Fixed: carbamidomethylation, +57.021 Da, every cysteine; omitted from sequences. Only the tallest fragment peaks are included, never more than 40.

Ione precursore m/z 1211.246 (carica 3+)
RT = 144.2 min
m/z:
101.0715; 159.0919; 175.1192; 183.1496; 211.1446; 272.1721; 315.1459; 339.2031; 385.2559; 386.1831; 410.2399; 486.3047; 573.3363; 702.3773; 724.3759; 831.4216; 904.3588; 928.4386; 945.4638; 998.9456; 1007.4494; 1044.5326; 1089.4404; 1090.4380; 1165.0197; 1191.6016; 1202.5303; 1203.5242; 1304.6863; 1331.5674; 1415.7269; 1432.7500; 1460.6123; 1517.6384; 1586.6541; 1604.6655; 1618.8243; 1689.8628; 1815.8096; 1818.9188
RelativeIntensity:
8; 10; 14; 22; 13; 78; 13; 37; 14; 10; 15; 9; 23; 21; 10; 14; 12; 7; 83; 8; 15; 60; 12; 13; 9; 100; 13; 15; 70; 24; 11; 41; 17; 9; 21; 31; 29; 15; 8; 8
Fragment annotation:
101.07,imm(Q)
159.09,imm(W)
175.12,y(1)
183.15,internal PI-CO
211.14,internal PI
272.17,y(2)
315.15,internal WQ
339.20,internal PIQ
385.26,y(3)
386.18,internal QAW
410.24,internal PIQA
486.30,y(4)
573.34,y(5)
702.38,y(6)
724.38,internal PIQAWQ
831.42,y(7)
904.36,b(8)
928.44,y(8)-NH3
945.46,y(8)
998.95,b(19)-NH3²⁺
1007.45,b(19)²⁺
1044.53,y(9)
1089.44,b(10)
1090.44,b(10)+i
1191.60,y(10)
1202.53,b(11)
1203.52,b(11)+i
1304.69,y(11)
1331.57,b(12)
1415.73,y(12)-NH3
1432.75,y(12)
1460.61,b(13)
1517.64,b(14)
1586.65,b(15)-H2O
1604.67,b(15)
1618.82,y(13)
1689.86,y(14)
Proposed sequence: YLCGAHSDGQLQ(+0.98)EGSPIQAWQLFVNEESTIPR, probability 80% / YLCGAHSDGQ(+0.98)LQEGSPIQAWQLFVNEESTIPR, probability 20%
Source protein: Polymeric immunoglobulin receptor (PIGR, P01833) | Species: Homo sapiens | Neutral mass: 3630.716 Da

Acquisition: organism=Homo sapiens. Sample conditions: material: stimulated saliva; extract: LysC and trypsin digest; method: nano-LC C18 reversed phase, Q Exactive HF, top12 DDA HCD. Proteins were digested with trypsin. Fragmentation method: HCD.